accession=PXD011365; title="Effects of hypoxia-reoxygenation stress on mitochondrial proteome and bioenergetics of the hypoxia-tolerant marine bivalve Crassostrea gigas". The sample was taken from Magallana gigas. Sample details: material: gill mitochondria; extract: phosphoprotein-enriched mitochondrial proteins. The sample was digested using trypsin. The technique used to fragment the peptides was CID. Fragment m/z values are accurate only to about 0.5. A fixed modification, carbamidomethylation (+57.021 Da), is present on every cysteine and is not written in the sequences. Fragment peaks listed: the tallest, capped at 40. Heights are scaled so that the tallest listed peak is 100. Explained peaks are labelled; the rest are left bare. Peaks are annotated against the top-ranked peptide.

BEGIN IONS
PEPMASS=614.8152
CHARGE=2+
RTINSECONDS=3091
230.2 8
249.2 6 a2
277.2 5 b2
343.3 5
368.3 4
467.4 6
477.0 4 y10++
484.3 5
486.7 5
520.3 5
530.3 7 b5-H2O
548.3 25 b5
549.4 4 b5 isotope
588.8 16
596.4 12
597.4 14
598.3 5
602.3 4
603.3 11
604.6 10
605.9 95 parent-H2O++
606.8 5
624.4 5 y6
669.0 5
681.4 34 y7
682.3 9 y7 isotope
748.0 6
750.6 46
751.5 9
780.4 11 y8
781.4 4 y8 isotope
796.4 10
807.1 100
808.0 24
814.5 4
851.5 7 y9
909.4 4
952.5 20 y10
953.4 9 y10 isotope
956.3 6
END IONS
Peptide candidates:
#1 YLTAVGSTASMK (confidence 0.90)
Theoretical neutral mass: 1227.6169 Da | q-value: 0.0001 | Observed mass: 1227.616 Da